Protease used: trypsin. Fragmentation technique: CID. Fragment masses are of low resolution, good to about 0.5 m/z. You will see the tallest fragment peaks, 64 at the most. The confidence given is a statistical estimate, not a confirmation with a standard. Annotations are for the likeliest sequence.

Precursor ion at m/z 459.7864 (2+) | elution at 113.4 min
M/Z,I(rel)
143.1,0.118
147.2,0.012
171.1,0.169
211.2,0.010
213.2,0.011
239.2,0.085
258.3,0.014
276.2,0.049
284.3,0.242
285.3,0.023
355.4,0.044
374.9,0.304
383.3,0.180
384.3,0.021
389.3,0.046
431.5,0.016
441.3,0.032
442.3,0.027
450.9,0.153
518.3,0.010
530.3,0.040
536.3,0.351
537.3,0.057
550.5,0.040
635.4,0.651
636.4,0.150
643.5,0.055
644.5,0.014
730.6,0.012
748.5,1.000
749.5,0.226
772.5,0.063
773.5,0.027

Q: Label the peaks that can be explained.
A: y1 +K at 147.2, y2 +E at 276.2, y3 +L at 389.3, y4 +F at 536.3, y5 +V at 635.4, y6 +L at 748.5, y6^2+ at 374.9, b2 +GL at 171.1, b3 +L at 284.3, b4 +V at 383.3, b5 +F at 530.3, b6 +L at 643.5, b7 +E at 772.5, a2 at 143.1, a4 at 355.4, parent-18^2+ at 450.9, b4 M+1 at 384.3, y4 M+1 at 537.3, y5 M+1 at 636.4, b6 M+1 at 644.5, y6 M+1 at 749.5, b7 M+1 at 773.5

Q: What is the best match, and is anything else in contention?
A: {"GLLVFLEK": "99%"}

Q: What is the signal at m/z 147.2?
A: The identity of the m/z 147.2 peak is y1: the last residue (K), charge 1+.

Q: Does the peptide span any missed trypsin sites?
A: The peptide contains none.